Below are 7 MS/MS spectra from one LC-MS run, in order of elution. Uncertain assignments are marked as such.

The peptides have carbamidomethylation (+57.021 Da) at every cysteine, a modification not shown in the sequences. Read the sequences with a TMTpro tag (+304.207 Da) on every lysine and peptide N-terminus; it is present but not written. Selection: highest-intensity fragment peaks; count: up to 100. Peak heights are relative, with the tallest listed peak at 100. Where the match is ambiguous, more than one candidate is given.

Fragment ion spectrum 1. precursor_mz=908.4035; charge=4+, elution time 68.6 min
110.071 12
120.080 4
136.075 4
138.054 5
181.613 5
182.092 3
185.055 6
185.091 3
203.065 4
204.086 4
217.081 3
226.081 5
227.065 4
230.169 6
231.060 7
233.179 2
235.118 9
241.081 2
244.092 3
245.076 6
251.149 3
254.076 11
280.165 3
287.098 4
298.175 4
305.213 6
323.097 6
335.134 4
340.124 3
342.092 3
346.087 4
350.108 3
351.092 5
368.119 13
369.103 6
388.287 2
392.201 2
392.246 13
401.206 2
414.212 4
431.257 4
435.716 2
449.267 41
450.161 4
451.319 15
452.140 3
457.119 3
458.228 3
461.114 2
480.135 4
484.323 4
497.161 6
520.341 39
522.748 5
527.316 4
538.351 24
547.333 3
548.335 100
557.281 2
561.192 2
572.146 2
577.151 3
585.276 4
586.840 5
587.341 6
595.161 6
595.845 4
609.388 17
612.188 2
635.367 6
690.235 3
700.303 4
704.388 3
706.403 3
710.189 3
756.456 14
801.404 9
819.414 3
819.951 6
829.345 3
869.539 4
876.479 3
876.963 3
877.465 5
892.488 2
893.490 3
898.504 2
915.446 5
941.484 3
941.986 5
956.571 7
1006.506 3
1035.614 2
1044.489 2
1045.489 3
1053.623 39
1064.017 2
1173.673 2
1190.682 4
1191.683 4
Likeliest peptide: SGVSS(+79.97)DNEDDDDEEDGNYLHPSLFASK
Conf.: good, 95%
Ion assignments:
* 110.07 = immonium H
* 120.08 = immonium F
* 136.08 = immonium Y
* 185.09 = int(PS)
* 203.07 = int(DD-CO)
* 217.08 = int(ED-CO)
* 226.08 = int(NE-H2O)
* 227.07 = int(ED-H2O)
* 231.06 = int(DD)
* 235.12 = int(HP)
* 244.09 = int(NE)
* 245.08 = int(ED)
* 251.15 = int(LH)
* 280.17 = int(PSL-H2O)
* 287.10 = int(DGN)
* 298.18 = int(PSL)
* 305.21 = intact tag
* 335.13 = int(GNY)
* 346.09 = int(DDD)
* 392.25 = b1
* 414.21 = int(YLH)
* 431.26 = b2-H2O
* 449.27 = b2
* 450.16 = int(DGNY)
* 451.32 = y1
* 461.11 = int(DDDD)
* 520.34 = a3
* 527.32 = y7++
* 538.35 = y2
* 548.34 = b3
* 586.84 = y8-H2O++
* 587.34 = y8-H2O++ isotope
* 595.85 = y8++
* 609.39 = y3
* 635.37 = b4
* 704.39 = b5-H3PO4
* 756.46 = y4
* 819.41 = b6-H3PO4
* 869.54 = y5
* 876.96 = y13++
* 877.47 = y13++ isotope
* 941.48 = y14++
* 941.99 = y14++ isotope
* 956.57 = y6
* 1035.61 = y7-H2O
* 1053.62 = y7
* 1190.68 = y8
* 1191.68 = y8 isotope

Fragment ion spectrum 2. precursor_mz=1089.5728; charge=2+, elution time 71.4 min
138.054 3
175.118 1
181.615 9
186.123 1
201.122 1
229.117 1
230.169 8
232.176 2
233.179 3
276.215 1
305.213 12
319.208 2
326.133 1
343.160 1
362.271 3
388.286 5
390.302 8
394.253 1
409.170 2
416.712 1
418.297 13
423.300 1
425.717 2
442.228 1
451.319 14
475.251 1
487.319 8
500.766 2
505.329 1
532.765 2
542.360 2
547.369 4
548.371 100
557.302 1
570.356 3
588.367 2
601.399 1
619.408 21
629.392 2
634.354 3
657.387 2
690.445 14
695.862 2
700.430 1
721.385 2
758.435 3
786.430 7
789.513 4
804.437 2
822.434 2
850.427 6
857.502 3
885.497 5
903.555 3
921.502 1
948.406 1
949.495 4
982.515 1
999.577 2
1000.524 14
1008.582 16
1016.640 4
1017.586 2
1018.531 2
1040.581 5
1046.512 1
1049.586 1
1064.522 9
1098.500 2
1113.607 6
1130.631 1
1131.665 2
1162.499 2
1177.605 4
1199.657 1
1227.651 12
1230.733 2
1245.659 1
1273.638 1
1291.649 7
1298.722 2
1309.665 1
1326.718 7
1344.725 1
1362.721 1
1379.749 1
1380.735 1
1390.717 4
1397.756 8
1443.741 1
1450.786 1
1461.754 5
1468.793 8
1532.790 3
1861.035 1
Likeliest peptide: ISM(+15.99)S(+79.97)EVDLNVAAPK
Conf.: fair, 75%
Runners-up: IS(+79.97)M(+15.99)SEVDLNVAAPK (speculative, 20%)
Ion assignments for the first candidate:
* 201.12 = int(EV-CO)
* 229.12 = int(EV)
* 305.21 = intact tag
* 343.16 = int(DLN)
* 390.30 = a1
* 418.30 = b1
* 442.23 = int(VDLN)
* 451.32 = y1
* 487.32 = b2-H2O
* 505.33 = b2
* 548.37 = y2
* 588.37 = b3-CH4SO
* 601.40 = y3-H2O
* 619.41 = y3
* 634.35 = b3-H2O
* 690.45 = y4
* 721.39 = b4-H3PO4
* 789.51 = y5
* 850.43 = b5-H3PO4
* 903.56 = y6
* 948.41 = b5
* 949.50 = b6-H3PO4
* 1016.64 = y7
* 1040.58 = precursor-H3PO4++
* 1064.52 = b7-H3PO4
* 1098.50 = b7-CH4SO
* 1131.67 = y8
* 1162.50 = b7
* 1177.61 = b8-H3PO4
* 1230.73 = y9
* 1291.65 = b9-H3PO4
* 1390.72 = b10-H3PO4
* 1461.75 = b11-H3PO4
* 1532.79 = b12-H3PO4

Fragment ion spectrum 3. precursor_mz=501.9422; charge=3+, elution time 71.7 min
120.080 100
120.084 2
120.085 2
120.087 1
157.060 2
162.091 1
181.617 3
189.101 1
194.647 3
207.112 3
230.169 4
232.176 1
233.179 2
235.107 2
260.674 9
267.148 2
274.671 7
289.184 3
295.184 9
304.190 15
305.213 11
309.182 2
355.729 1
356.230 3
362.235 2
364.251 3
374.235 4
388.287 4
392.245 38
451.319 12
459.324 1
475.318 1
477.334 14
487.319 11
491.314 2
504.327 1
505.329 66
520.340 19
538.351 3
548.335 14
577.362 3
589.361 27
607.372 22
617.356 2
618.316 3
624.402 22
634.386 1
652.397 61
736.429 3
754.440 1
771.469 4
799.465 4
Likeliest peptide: SLFFSS(+79.97)K
Conf.: firm, 98%
Ion assignments:
* 120.08 = immonium F
* 207.11 = int(FS-CO)
* 235.11 = int(FS)
* 260.67 = y2-H3PO4++
* 304.19 = y3-H3PO4++
* 305.21 = intact tag
* 364.25 = a1
* 392.25 = b1
* 451.32 = y1
* 477.33 = a2
* 487.32 = b2-H2O
* 505.33 = b2
* 520.34 = y2-H3PO4
* 607.37 = y3-H3PO4
* 618.32 = y2
* 624.40 = a3
* 634.39 = b3-H2O
* 652.40 = b3
* 754.44 = y4-H3PO4
* 771.47 = a4
* 799.47 = b4

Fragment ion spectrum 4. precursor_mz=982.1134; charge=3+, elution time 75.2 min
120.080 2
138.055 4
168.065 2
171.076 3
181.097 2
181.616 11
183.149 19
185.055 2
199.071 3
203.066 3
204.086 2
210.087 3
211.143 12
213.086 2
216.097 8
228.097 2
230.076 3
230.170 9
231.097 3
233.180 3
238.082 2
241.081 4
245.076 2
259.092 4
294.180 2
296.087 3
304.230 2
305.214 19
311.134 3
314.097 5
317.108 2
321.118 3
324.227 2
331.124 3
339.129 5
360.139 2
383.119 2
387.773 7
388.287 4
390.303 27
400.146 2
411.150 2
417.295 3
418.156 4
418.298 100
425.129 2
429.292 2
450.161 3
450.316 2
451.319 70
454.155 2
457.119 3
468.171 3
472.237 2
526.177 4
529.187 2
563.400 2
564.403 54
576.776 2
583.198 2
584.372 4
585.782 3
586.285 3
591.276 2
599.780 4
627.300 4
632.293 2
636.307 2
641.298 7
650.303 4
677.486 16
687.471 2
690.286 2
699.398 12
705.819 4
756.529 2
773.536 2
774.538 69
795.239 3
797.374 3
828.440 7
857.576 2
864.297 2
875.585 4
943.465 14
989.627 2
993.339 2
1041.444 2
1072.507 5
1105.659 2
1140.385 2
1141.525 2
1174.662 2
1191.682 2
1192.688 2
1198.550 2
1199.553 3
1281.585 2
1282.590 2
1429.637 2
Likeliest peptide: LPS(+79.97)DEDES(+79.97)GTEESDNTPLLK
Conf.: tentative, 55%
Runners-up: LPS(+79.97)DEDESGT(+79.97)EESDNTPLLK (speculative, 35%); LPS(+79.97)DEDESGTEES(+79.97)DNTPLLK (speculative, 5%)
Ion assignments for the first candidate:
* 183.15 = int(PL-CO)
* 185.06 = int(SD-H2O)
* 203.07 = int(SD)
* 211.14 = int(PL)
* 213.09 = int(TE-H2O)
* 216.10 = int(NT)
* 230.08 = int(DN)
* 231.10 = int(TE)
* 241.08 = int(EE-H2O)
* 245.08 = int(DE)
* 259.09 = int(EE)
* 305.21 = intact tag
* 317.11 = int(SDN)
* 324.23 = int(PLL)
* 331.12 = int(DNT)
* 360.14 = int(TEE)
* 387.77 = y4++
* 390.30 = a1
* 418.16 = int(SDNT)
* 418.30 = b1
* 429.29 = y5-H2O++
* 451.32 = y1
* 564.40 = y2
* 584.37 = b3-H3PO4
* 677.49 = y3
* 699.40 = b4-H3PO4
* 756.53 = y4-H2O
* 774.54 = y4
* 797.37 = b4
* 828.44 = b5-H3PO4
* 857.58 = y5-H2O
* 875.59 = y5
* 943.47 = b6-H3PO4
* 989.63 = y6
* 1041.44 = b6
* 1072.51 = b7-H3PO4
* 1174.66 = y8-NH3
* 1191.68 = y8
* 1192.69 = y8 isotope

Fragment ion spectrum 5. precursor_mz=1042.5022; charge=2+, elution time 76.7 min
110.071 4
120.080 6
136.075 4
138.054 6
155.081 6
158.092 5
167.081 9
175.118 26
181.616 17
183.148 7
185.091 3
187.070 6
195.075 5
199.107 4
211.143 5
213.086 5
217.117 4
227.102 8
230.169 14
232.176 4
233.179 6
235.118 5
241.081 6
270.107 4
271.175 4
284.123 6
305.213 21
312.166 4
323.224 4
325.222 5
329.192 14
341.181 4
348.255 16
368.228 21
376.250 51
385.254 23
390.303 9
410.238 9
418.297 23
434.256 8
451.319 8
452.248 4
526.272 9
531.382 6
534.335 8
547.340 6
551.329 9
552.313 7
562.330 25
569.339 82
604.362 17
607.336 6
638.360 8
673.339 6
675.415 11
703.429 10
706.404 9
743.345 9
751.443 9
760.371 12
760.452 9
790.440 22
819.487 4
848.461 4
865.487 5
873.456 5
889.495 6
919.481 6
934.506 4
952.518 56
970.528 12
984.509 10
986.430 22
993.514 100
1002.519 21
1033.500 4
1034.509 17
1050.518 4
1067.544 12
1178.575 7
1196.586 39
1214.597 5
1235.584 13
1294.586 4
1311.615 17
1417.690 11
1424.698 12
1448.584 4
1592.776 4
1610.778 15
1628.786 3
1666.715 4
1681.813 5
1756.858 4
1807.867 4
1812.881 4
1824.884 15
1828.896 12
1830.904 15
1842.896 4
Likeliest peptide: AWLDEDSNLS(+79.97)PSPLR
Conf.: firm, 99%
Ion assignments:
* 158.09 = y1-NH3
* 167.08 = int(PS-H2O)
* 175.12 = y1
* 183.15 = int(PL-CO)
* 185.09 = int(PS)
* 211.14 = int(PL)
* 271.18 = y2-NH3
* 305.21 = intact tag
* 348.26 = a1
* 368.23 = y3-NH3
* 376.25 = b1
* 385.25 = y3
* 534.34 = a2
* 551.33 = y5-H2O
* 552.31 = y5-NH3
* 562.33 = b2
* 569.34 = y5
* 638.36 = y6-H3PO4
* 675.42 = b3
* 751.44 = y7-H3PO4
* 790.44 = b4
* 865.49 = y8-H3PO4
* 919.48 = b5
* 952.52 = y9-H3PO4
* 993.51 = precursor-H3PO4++
* 1033.50 = precursor-H2O++
* 1034.51 = b6
* 1067.54 = y10-H3PO4
* 1196.59 = y11-H3PO4
* 1235.58 = b8
* 1311.62 = y12-H3PO4
* 1417.69 = b10-H3PO4
* 1424.70 = y13-H3PO4
* 1610.78 = y14-H3PO4

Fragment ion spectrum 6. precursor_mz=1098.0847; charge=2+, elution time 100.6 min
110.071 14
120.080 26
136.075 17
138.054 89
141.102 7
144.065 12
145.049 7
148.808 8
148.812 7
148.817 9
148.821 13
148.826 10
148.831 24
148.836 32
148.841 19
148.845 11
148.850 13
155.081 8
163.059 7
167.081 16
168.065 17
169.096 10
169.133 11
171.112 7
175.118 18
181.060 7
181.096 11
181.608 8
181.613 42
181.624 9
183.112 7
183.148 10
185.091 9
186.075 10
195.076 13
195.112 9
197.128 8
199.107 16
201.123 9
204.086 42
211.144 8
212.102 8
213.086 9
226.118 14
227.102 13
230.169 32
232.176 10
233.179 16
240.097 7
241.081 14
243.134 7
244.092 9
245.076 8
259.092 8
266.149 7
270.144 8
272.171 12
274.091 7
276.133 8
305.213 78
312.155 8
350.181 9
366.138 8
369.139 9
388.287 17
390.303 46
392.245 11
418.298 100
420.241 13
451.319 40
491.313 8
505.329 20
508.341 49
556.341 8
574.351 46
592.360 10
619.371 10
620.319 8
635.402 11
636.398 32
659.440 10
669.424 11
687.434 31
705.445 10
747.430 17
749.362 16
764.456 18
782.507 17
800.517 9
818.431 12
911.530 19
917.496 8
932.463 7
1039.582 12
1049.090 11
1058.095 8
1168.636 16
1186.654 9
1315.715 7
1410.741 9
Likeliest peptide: ISS(+79.97)LLEEQFQQGK
Conf.: firm, 99%
Ion assignments:
* 120.08 = immonium F
* 305.21 = intact tag
* 390.30 = a1
* 418.30 = b1
* 451.32 = y1
* 491.31 = y2-NH3
* 505.33 = b2
* 508.34 = y2
* 574.35 = b3-H3PO4
* 619.37 = y3-NH3
* 636.40 = y3
* 687.43 = b4-H3PO4
* 747.43 = y4-NH3
* 764.46 = y4
* 800.52 = b5-H3PO4
* 911.53 = y5
* 1039.58 = y6
* 1049.09 = precursor-H3PO4++
* 1168.64 = y7
* 1186.65 = b8-H3PO4
* 1410.74 = y9

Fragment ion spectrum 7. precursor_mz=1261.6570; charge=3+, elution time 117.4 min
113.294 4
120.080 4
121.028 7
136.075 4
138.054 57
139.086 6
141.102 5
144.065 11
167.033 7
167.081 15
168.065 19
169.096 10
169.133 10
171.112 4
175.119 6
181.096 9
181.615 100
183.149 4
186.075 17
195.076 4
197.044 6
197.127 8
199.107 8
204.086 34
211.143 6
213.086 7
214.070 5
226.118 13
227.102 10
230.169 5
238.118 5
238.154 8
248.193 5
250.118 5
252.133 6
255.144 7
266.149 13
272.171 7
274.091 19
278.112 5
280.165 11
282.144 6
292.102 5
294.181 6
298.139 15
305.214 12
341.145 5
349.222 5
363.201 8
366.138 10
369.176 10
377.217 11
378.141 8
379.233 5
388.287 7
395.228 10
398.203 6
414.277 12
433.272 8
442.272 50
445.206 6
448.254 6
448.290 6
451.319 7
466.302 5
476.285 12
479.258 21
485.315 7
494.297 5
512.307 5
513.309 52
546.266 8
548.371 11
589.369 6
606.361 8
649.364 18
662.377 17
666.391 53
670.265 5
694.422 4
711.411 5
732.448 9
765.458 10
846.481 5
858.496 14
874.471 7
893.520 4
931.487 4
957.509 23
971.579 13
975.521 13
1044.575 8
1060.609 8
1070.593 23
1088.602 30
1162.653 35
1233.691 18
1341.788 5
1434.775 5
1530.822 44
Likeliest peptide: HAPTYTIPLS(+79.97)PVLS(+79.97)PTLPAEAPTAQVPPSLPR
Conf.: tentative, 50%
Runners-up: HAPTYTIPLS(+79.97)PVLSPT(+79.97)LPAEAPTAQVPPSLPR (speculative, 30%); HAPTYTIPLSPVLS(+79.97)PT(+79.97)LPAEAPTAQVPPSLPR (speculative, 10%)
Ion assignments for the first candidate:
* 136.08 = immonium Y
* 175.12 = y1
* 255.14 = y2-NH3
* 272.17 = y2
* 282.14 = int(PPS)
* 294.18 = int(VPP)
* 298.14 = int(PAE)
* 305.21 = intact tag
* 369.18 = int(PAEA)
* 378.14 = int(PLS(+79.97))
* 395.23 = int(PPSL)
* 398.20 = int(PTAQ)
* 414.28 = a1
* 442.27 = b1
* 479.26 = b6-H2O++
* 485.32 = a2
* 513.31 = b2
* 649.36 = y6-NH3
* 666.39 = y6
* 711.41 = b4
* 765.46 = y7
* 846.48 = a5
* 874.47 = b5
* 893.52 = y8
* 957.51 = b6-H2O
* 975.52 = b6
* 1060.61 = a7
* 1070.59 = b7-H2O
* 1088.60 = b7
* 1162.65 = y11
* 1233.69 = y12
* 1530.82 = y15

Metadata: Sampled organism(s): Homo sapiens. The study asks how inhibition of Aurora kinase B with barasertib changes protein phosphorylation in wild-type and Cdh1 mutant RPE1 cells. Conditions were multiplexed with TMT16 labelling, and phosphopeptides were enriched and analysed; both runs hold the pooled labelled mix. The enzyme used for digestion was trypsin. These are HCD spectra acquired on Orbitrap Eclipse.